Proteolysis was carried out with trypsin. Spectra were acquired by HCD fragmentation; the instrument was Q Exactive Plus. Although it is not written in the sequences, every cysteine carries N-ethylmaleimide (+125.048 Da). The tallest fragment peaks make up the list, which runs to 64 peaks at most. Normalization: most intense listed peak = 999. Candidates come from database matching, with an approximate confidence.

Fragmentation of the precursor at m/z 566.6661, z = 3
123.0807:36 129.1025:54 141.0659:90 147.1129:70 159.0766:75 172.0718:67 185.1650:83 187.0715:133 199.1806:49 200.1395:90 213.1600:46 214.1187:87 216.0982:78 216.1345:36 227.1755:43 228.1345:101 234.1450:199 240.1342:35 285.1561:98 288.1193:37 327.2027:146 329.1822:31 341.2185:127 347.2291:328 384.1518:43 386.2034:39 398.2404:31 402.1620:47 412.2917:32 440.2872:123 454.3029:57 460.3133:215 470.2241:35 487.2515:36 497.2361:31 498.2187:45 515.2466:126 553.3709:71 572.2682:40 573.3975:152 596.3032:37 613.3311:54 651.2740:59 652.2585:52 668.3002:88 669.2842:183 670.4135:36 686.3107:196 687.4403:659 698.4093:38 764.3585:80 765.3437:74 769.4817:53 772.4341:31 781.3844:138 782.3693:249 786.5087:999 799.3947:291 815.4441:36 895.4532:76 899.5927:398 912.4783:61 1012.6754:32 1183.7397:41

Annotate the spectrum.
y(1) +K (147.1129) | y(2) +S (234.1450) | y(3) +L (347.2291) | y(4) +I (460.3133) | y(5) +L (573.3975) | y(6) +N (687.4403) | y(7) +V (786.5087) | y(8) +L (899.5927) | y(9) +I (1012.6754) | y(11) +GN (1183.7397) | b(2) +AD (187.0715) | b(3) +T (288.1193) | b(4) +N (402.1620) | b(5) +L (515.2466) | b(6) +G (572.2682) | b(7) +N (686.3107) | b(8) +I (799.3947) | b(9) +L (912.4783) | y(1)-H2O (129.1025) | y(2)-H2O (216.1345) | y(6)-NH3 (670.4135) | y(7)-NH3 (769.4817) | b(4)-H2O (384.1518) | b(5)-H2O (497.2361) | b(5)-NH3 (498.2187) | b(7)-H2O (668.3002) | b(7)-NH3 (669.2842) | b(8)-H2O (781.3844) | b(8)-NH3 (782.3693) | b(9)-NH3 (895.4532) | a(2) (159.0766) | a(5) (487.2515) | GN internal (172.0718) | LV-CO internal (185.1650) | IL-CO internal (199.1806) | NL-CO internal (200.1395) | LV internal (213.1600) | VN internal (214.1187) | TN internal (216.0982) | IL internal (227.1755) | NL internal (228.1345) | NLG internal (285.1561) | LVN internal (327.2027) | TNL internal (329.1822) | NIL internal (341.2185) | TNLG internal (386.2034) | LGNI internal (398.2404) | NILV internal (440.2872) | NLIL internal (454.3029)

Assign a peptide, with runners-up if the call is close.
ADTNLGNILVNLILSK
Estimated confidence: secure, 99%